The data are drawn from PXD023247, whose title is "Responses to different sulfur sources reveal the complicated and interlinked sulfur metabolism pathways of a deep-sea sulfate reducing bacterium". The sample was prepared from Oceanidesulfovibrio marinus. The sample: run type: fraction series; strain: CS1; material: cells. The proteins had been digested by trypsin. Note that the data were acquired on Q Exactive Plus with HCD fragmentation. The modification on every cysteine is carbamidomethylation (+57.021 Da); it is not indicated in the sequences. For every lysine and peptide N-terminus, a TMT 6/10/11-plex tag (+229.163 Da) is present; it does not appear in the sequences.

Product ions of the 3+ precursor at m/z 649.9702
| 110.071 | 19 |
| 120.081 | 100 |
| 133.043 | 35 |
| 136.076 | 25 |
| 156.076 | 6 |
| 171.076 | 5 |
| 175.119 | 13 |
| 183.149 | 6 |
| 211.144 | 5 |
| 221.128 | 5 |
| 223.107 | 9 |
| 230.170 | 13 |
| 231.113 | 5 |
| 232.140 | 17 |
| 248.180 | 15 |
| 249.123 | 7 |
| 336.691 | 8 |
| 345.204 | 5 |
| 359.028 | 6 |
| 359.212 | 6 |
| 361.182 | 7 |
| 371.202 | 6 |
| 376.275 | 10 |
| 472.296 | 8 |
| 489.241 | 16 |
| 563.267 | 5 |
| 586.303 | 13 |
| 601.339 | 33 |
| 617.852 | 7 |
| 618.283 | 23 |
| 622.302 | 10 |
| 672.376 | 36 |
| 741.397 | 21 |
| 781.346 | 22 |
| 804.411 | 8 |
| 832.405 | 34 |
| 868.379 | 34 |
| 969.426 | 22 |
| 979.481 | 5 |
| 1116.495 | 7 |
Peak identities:
120.081: imm F
133.043: imm C(cam)
136.076: imm Y
175.119: y1+
221.128: int(FT-CO)
230.170: cleaved tag
231.113: int(FT-H2O)
232.140: y2+
249.123: int(FT)
359.212: b1+
361.182: y3+
472.296: b2+
489.241: y4+
601.339: b3+
618.283: y5+
672.376: b4+
781.346: y6+
804.411: a5+
832.405: b5+
868.379: y7+
969.426: y8+
979.481: b6+
1116.495: y9+
Top hit: ELEACFTSYEQEGR
Confidence in the match: confident
Other contenders: none found
PTMs: only the fixed ones
Formula: C80[13C]4H127N20[15N]O30S
Measured neutral mass: 1946.889 Da
Order taken from the database: none